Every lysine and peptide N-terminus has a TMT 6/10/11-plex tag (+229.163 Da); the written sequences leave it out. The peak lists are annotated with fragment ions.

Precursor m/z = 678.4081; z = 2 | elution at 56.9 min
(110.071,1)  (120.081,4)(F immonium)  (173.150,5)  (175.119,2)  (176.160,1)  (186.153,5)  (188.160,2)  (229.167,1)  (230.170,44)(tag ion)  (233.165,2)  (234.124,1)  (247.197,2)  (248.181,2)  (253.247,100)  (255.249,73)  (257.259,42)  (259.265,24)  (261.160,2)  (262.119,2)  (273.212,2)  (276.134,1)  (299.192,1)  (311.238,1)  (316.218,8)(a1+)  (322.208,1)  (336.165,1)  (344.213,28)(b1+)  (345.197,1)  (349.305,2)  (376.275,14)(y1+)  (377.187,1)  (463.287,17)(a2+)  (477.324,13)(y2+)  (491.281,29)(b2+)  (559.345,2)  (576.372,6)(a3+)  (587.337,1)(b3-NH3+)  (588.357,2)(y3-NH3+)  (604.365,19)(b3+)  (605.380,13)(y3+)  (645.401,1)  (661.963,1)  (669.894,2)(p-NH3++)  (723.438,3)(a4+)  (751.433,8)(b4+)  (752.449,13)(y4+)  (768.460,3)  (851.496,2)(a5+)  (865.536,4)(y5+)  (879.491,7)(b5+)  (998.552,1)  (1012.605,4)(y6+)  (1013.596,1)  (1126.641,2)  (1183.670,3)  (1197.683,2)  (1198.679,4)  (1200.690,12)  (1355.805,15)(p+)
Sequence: NFLFQTK, probability 0.99
Molecular formula: C59[13C]8H104N12[15N]2O15; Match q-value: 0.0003; Observed mass: 1354.802 Da; Order not fixed by the main ion series: none

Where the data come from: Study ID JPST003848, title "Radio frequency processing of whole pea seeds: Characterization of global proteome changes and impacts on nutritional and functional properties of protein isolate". The origin of the sample is Lathyrus oleraceus subsp. oleraceus. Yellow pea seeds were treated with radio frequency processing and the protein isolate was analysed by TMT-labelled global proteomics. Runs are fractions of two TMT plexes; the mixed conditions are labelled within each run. Protein isolate from pea seeds, TMT labelling, fractionation into 8 fractions per plex, LC-MS/MS on Q Exactive. The sample: material: seed protein isolate. Cleavage enzyme: trypsin. The peptides were measured on Q Exactive.